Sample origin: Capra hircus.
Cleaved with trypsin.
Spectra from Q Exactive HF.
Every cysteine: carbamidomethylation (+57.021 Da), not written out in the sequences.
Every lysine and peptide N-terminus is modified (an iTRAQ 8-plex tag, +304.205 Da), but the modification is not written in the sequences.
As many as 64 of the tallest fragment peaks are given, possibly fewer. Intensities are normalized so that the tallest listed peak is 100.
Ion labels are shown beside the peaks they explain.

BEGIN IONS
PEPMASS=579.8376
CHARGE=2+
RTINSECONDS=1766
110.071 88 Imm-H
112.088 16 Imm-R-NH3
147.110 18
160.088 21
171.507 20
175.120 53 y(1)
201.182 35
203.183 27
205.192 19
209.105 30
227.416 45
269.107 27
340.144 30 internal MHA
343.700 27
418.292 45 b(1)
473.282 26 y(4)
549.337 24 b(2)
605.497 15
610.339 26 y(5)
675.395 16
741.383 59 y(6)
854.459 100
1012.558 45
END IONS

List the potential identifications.
- IMHAINR [good, 95%]

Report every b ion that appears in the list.
b1 and b2.

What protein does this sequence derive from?
Dipeptidyl peptidase 4 (A0A8C2NXJ7), residues 636 to 642; it is shared, with other genes numbering 2.

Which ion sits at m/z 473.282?
m/z 473.282 is labelled y(4), which refers to the last 4 residues (AINR), charge 1+.

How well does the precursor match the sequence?
We calculate m/z 579.8396, so the error is -3.4 ppm.